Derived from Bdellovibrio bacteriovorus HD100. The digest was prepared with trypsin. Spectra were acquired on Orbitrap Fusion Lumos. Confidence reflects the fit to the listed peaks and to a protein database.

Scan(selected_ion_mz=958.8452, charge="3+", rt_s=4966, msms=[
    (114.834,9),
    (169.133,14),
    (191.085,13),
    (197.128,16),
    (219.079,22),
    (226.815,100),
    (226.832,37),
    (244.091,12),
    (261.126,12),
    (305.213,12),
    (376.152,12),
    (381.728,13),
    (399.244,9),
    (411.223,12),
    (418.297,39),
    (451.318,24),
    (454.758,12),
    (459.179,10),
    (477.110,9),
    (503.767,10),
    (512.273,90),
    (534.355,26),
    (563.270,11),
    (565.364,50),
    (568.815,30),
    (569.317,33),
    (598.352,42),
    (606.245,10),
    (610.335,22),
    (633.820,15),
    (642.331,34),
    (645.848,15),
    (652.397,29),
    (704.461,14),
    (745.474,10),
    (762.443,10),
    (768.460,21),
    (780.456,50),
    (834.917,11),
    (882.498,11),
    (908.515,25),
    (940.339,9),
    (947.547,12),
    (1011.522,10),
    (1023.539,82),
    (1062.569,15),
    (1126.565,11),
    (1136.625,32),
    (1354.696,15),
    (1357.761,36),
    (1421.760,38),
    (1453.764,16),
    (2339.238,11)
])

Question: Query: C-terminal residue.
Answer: Residue: lysine (K).

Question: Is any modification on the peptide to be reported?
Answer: Yes, modified as follows: a TMTpro tag on the N-terminus, oxidation on M8, oxidation on M19 and a TMTpro tag on K20.

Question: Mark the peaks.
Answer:
| m/z | ion |
|---|---|
| 305.213 | whole tag |
| 376.152 | internal DLM[Oxidation] |
| 411.223 | internal PVVD |
| 418.297 | b1 |
| 451.318 | y1 |
| 459.179 | internal SQQD |
| 534.355 | y2-CH4SO |
| 565.364 | b2 |
| 598.352 | y2 |
| 652.397 | b3 |
| 704.461 | y4-CH4SO |
| 762.443 | b4-H2O |
| 768.460 | y4 |
| 780.456 | b4 |
| 882.498 | y5 |
| 908.515 | b5 |
| 947.547 | y6-CH4SO |
| 1023.539 | b6 |
| 1062.569 | y7-CH4SO |
| 1126.565 | y7 |
| 1136.625 | b7 |
| 1354.696 | b9 |
| 1357.761 | y10-CH4SO |
| 1421.760 | y10 |
| 1453.764 | b10 |

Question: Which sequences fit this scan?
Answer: [TMTpro]-IFSQQDLM[Oxidation]AVPVVDENGIM[Oxidation]K[TMTpro]
ID confidence: 99%